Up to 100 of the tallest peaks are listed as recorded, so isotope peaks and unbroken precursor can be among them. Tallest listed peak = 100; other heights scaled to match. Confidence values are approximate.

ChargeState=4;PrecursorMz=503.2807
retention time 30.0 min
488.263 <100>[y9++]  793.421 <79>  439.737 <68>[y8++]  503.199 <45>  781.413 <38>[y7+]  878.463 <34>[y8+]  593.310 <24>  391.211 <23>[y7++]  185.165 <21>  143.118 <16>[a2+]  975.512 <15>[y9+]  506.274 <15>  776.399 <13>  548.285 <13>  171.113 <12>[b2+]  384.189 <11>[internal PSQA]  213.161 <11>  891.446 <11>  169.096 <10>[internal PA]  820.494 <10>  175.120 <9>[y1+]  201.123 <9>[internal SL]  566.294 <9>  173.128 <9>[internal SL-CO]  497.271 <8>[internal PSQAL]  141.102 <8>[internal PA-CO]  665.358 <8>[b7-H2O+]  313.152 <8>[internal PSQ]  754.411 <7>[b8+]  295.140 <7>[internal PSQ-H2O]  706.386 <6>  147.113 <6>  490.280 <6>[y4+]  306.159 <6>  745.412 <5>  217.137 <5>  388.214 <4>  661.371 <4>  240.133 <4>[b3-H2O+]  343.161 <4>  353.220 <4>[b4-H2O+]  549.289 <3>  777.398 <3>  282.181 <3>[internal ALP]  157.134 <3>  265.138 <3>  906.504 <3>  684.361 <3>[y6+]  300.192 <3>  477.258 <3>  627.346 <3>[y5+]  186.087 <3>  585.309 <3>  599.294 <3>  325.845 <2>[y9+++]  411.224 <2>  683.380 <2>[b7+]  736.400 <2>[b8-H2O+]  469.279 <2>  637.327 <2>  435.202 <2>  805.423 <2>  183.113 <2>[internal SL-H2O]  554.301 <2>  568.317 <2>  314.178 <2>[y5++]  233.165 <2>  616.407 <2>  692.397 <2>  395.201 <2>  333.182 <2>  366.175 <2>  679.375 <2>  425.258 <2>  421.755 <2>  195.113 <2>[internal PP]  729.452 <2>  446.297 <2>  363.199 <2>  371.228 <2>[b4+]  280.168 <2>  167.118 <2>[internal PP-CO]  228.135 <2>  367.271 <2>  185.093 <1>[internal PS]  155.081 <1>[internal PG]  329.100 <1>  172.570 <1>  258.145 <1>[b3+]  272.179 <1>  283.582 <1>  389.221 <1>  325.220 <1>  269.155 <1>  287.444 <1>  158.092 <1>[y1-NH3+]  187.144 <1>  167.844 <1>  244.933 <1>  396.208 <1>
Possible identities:
1) AVSLPSQALPAPPPGHMAIR (near certain, 99%)
Modifications: none; Theoretical neutral mass: 2009.0881 Da; Matched intensity: 54%; Cleavages seen: 12 of 19; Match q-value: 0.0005; Order taken from the database: A1-V2, P5-Q7, L9-A11, M17-I19
Apparently also in the isolation window: VLSLSPSFR (2+, m/z 503.29): b2+ 213.16, b3+ 300.19, y4+ 506.27, y6+ 706.39, y7+ 793.42, y8+ 906.50

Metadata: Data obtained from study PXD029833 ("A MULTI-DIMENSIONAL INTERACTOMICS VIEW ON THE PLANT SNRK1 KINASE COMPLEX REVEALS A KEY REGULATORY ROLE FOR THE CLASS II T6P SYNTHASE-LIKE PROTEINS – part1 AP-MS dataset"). The biological source of the sample is Arabidopsis thaliana. The proteins were cleaved with trypsin.